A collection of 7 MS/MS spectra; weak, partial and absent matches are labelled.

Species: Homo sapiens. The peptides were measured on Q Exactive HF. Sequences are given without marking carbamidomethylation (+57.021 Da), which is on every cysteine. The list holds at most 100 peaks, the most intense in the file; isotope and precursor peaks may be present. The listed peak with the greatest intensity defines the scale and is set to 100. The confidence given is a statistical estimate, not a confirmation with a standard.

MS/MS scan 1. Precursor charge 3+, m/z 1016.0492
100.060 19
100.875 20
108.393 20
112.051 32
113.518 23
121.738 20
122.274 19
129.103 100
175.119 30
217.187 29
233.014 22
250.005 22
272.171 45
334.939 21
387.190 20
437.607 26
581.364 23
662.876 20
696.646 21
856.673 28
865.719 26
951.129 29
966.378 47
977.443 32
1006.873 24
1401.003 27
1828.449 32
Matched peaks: -
Leading candidate: not identified

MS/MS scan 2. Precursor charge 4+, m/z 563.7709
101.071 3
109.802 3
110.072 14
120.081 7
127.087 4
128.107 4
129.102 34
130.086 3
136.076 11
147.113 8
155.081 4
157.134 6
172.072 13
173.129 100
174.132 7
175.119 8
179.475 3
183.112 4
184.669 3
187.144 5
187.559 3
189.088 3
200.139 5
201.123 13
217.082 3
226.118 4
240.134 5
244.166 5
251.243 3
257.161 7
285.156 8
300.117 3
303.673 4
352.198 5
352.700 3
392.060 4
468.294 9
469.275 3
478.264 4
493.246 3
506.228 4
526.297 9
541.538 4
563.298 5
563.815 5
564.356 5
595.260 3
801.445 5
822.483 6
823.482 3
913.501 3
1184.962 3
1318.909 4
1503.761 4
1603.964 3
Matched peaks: -
Leading candidate: not identified

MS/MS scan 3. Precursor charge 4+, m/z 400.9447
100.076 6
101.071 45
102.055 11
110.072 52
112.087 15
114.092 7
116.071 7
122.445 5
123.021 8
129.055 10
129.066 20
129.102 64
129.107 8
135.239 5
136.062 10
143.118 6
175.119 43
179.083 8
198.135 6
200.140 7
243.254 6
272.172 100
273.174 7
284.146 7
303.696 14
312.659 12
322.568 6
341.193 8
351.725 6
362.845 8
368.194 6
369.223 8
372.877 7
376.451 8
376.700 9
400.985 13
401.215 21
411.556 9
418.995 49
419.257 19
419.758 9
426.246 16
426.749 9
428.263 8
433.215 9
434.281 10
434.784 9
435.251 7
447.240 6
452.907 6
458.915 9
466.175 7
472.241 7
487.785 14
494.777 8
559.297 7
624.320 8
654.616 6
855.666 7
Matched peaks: -
Leading candidate: no confident match

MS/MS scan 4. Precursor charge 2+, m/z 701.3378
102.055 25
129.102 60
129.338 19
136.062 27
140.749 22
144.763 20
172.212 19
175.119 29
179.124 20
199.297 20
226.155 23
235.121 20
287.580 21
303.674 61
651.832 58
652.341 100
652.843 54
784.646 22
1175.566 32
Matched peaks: -
Leading candidate: unknown

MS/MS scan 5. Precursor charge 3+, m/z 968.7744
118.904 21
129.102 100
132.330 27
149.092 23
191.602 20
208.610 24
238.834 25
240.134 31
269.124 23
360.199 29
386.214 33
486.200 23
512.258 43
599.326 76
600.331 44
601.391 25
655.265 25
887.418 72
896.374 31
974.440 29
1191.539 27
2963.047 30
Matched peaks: -
Leading candidate: unassigned

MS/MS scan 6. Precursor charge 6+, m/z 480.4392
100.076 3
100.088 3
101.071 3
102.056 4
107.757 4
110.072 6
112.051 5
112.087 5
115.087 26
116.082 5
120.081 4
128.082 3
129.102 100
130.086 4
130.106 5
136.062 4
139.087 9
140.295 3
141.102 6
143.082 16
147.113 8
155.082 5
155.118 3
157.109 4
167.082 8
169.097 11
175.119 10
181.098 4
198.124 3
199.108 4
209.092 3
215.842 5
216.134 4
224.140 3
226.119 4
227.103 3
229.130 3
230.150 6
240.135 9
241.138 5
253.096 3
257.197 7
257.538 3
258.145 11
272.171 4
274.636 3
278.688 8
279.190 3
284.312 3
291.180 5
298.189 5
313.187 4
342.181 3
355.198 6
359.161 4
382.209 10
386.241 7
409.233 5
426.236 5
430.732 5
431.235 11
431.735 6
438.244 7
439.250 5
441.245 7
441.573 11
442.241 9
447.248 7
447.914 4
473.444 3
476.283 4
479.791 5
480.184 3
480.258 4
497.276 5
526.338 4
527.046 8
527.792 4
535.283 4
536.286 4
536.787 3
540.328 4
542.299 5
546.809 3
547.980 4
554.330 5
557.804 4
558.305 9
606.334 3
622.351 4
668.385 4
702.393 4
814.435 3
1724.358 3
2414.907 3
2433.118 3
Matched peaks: -
Leading candidate: no confident match

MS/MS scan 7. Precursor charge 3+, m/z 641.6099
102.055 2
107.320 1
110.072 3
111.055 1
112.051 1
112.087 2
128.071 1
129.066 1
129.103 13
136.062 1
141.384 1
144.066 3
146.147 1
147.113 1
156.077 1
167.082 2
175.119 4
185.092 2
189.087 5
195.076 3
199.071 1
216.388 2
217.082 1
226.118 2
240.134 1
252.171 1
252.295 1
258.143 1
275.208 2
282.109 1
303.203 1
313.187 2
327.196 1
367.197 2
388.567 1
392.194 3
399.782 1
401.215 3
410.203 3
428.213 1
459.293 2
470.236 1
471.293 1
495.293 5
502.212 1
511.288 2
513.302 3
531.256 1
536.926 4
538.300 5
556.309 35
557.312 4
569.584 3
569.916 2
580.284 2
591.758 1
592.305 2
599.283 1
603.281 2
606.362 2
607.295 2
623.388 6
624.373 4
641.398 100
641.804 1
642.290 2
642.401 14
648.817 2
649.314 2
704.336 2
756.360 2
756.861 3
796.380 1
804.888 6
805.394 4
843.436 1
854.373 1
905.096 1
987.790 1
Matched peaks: -
Leading candidate: no peptide assigned